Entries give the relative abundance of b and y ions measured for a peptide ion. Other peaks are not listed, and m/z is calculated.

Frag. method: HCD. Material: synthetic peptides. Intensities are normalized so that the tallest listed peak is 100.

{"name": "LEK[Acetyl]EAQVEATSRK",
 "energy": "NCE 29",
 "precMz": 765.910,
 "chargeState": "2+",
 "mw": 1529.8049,
 "mzs": [243.134, 303.214, 371.193, 390.246, 413.239, 491.294, 542.282, 562.331, 613.319, 644.846, 691.373, 709.368, 741.378, 790.442, 840.446, 918.500, 969.489, 989.537, 1118.580, 1288.686],
 "intensities": [15, 2, 8, 9, 47, 16, 23, 24, 11, 100, 49, 29, 9, 47, 7, 42, 2, 66, 56, 26],
 "assignment": ["b2", "y2", "b6^2", "y3", "b3", "y4", "b4", "y5", "b5", "y11^2", "y6", "y12^2", "b6", "y7", "b7", "y8", "b8", "y9", "y10", "y11"]}

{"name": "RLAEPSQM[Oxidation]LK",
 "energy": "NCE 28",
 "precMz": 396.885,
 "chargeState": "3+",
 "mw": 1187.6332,
 "mzs": [147.113, 235.640, 260.197, 270.192, 327.682, 341.230, 360.191, 407.232, 470.272, 535.291, 622.323, 654.357, 719.376, 782.416],
 "intensities": [9, 2, 7, 17, 1, 84, 32, 11, 100, 13, 33, 2, 22, 1],
 "assignment": ["y1", "b4^2", "y2", "b2", "b6^2", "b3", "y6^2", "y3", "b4", "y4", "y5", "b6", "y6", "b7"]}

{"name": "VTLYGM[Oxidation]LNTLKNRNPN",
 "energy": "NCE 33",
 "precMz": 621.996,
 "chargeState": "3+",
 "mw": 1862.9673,
 "mzs": [133.061, 201.123, 230.114, 314.207, 344.156, 478.767, 500.258, 535.789, 592.331, 614.300, 665.848, 694.359, 742.395, 775.891, 832.433, 855.480, 882.957, 956.527, 1070.570, 1183.654, 1387.711],
 "intensities": [8, 36, 22, 2, 4, 2, 8, 7, 10, 24, 8, 79, 21, 100, 45, 11, 19, 11, 13, 7, 2],
 "assignment": ["y1", "b2", "y2", "b3", "y3", "y8^2", "y4", "y9^2", "y10^2", "y5", "y11^2", "y12^2", "y6", "y13^2", "y14^2", "y7", "y15^2", "y8", "y9", "y10", "y12"]}

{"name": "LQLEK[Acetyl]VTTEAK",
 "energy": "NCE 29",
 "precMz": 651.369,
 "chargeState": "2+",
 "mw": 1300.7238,
 "mzs": [147.113, 218.150, 242.150, 347.193, 355.234, 409.735, 448.240, 474.256, 484.277, 530.798, 549.288, 594.827, 648.356, 654.382, 753.451, 818.462, 947.504, 1060.589, 1188.647],
 "intensities": [5, 9, 69, 4, 8, 3, 9, 2, 2, 11, 23, 4, 22, 3, 2, 24, 37, 100, 2],
 "assignment": ["y1", "y2", "b2", "y3", "b3", "y7^2", "y4", "y8^2", "b4", "y9^2", "y5", "y10^2", "y6", "b5", "b6", "y7", "y8", "y9", "y10"]}

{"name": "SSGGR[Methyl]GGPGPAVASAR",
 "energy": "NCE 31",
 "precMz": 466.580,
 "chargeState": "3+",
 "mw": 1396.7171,
 "mzs": [175.071, 175.119, 246.156, 252.150, 333.188, 335.667, 336.195, 364.178, 404.225, 412.704, 448.223, 503.294, 573.274, 574.331, 583.823, 612.334, 655.850, 671.383, 727.348, 728.405, 825.458, 895.438, 939.501],
 "intensities": [9, 10, 2, 1, 18, 2, 25, 5, 71, 10, 13, 70, 18, 48, 7, 100, 30, 23, 71, 18, 2, 17, 2],
 "assignment": ["b2", "y1", "y2", "y5^2", "y3", "b8^2", "y7^2", "b9^2", "y4", "b10^2", "b11^2", "y5", "b7", "y6", "y13^2", "y14^2", "y15^2", "y7", "b9", "y8", "y9", "b11", "y11"]}

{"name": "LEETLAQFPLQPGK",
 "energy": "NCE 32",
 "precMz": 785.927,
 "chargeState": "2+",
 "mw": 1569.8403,
 "mzs": [147.113, 204.134, 243.134, 301.187, 372.177, 429.246, 473.224, 493.277, 542.330, 586.308, 639.382, 657.345, 785.404, 786.451, 914.509, 932.472, 985.547, 1098.631, 1199.678, 1328.721],
 "intensities": [27, 13, 89, 100, 12, 4, 10, 3, 3, 7, 48, 3, 23, 82, 10, 6, 34, 11, 9, 5],
 "assignment": ["y1", "y2", "b2", "y3", "b3", "y4", "b4", "y9^2", "y5", "b5", "y6", "b6", "b7", "y7", "y8", "b8", "y9", "y10", "y11", "y12"]}